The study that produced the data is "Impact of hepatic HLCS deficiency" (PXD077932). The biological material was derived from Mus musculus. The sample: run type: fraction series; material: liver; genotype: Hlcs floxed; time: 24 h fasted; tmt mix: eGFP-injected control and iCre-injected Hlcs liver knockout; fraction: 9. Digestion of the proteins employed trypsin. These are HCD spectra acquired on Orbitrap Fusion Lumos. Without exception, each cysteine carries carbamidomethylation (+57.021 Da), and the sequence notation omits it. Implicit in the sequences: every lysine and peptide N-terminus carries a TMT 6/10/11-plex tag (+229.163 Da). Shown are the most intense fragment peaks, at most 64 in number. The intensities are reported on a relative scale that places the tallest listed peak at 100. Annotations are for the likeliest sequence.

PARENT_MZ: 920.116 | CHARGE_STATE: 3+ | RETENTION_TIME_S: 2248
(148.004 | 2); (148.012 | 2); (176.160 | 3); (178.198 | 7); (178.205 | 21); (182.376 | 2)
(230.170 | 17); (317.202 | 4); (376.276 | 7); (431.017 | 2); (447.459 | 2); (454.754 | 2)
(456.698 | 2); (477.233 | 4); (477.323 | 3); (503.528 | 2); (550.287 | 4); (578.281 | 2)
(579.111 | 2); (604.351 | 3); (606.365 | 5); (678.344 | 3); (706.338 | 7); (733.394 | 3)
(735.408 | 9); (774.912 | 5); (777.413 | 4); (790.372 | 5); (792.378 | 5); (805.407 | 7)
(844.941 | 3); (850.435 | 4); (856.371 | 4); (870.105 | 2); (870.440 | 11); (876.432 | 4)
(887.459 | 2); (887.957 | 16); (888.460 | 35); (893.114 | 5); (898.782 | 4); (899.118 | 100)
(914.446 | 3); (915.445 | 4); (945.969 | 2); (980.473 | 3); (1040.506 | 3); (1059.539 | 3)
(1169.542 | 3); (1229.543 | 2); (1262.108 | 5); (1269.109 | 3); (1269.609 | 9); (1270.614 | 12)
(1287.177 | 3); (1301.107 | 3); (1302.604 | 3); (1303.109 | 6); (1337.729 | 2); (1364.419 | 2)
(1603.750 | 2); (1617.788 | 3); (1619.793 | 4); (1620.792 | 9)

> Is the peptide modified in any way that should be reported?
Yes, record oxidation on M9.

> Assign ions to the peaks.
230.170 -> whole tag, 317.202 -> b1, 376.276 -> y1, 477.233 -> b2, 477.323 -> y2, 550.287 -> a3, 578.281 -> b3, 604.351 -> y6++, 606.365 -> y3, 678.344 -> a4, 706.338 -> b4, 733.394 -> y8++, 735.408 -> y4, 777.413 -> a5, 805.407 -> b5, 850.435 -> y5, 898.782 -> p-CH4SO+++, 914.446 -> p-NH3+++

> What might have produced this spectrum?
SCTQVDPEM(ox)EEKDEETK
Match confidence: high

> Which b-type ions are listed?
b1, b2, b3, b4 and b5.

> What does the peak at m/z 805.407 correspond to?
The m/z 805.407 peak is b5, meaning the first 5 residues (SCTQV), charge 1+.

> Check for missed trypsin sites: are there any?
1, on the C-terminal side of K12.